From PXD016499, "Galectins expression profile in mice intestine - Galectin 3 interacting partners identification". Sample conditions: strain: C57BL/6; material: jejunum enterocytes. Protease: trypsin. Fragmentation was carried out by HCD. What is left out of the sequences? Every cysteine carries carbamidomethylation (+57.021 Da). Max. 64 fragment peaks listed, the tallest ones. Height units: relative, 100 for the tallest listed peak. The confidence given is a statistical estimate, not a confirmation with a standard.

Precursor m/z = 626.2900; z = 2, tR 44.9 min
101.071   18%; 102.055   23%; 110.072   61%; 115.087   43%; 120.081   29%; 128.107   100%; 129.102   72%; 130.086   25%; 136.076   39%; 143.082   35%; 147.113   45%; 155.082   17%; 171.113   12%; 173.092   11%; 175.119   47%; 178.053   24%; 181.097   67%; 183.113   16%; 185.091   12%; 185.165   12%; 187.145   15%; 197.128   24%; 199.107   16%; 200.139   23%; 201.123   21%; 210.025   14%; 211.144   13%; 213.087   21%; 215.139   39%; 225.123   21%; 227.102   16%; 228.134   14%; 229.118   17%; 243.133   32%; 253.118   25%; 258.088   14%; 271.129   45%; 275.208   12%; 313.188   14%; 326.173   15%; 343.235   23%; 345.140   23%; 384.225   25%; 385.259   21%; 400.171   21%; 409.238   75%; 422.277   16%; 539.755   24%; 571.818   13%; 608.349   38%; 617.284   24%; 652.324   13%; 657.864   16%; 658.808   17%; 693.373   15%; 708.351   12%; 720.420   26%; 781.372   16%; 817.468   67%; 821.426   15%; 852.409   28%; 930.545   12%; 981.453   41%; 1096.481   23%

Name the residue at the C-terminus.
K (lysine).

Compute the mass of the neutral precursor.
A neutral mass of 1250.565 Da follows from (m/z − 1.00728) × 2.

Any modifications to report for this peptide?
Yes. What should be reported: acetylation on the N-terminus.

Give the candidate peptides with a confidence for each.
1. [Acetyl]-LDEAEDDFKK | strong

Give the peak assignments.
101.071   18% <?>; 102.055   23% <imm E>; 110.072   61% <?>; 115.087   43% <?>; 120.081   29% <imm F>; 128.107   100% <a1>; 129.102   72% <y1-18>; 130.086   25% <y1-17>; 136.076   39% <?>; 143.082   35% <?>; 147.113   45% <y1>; 155.082   17% <?>; 171.113   12% <?>; 173.092   11% <?>; 175.119   47% <?>; 178.053   24% <?>; 181.097   67% <?>; 183.113   16% <?>; 185.091   12% <?>; 185.165   12% <?>; 187.145   15% <?>; 197.128   24% <?>; 199.107   16% <?>; 200.139   23% <?>; 201.123   21% <?>; 210.025   14% <?>; 211.144   13% <?>; 213.087   21% <?>; 215.139   39% <?>; 225.123   21% <?>; 227.102   16% <?>; 228.134   14% <?>; 229.118   17% <?>; 243.133   32% <a2>; 253.118   25% <b2-18>; 258.088   14% <?>; 271.129   45% <b2>; 275.208   12% <y2>; 313.188   14% <?>; 326.173   15% <?>; 343.235   23% <?>; 345.140   23% <?>; 384.225   25% <?>; 385.259   21% <?>; 400.171   21% <b3>; 409.238   75% <?>; 422.277   16% <y3>; 539.755   24% <?>; 571.818   13% <?>; 608.349   38% <?>; 617.284   24% <precursor-18^2>; 652.324   13% <y5>; 657.864   16% <?>; 658.808   17% <?>; 693.373   15% <?>; 708.351   12% <?>; 720.420   26% <?>; 781.372   16% <y6>; 817.468   67% <?>; 821.426   15% <?>; 852.409   28% <y7>; 930.545   12% <?>; 981.453   41% <y8>; 1096.481   23% <y9>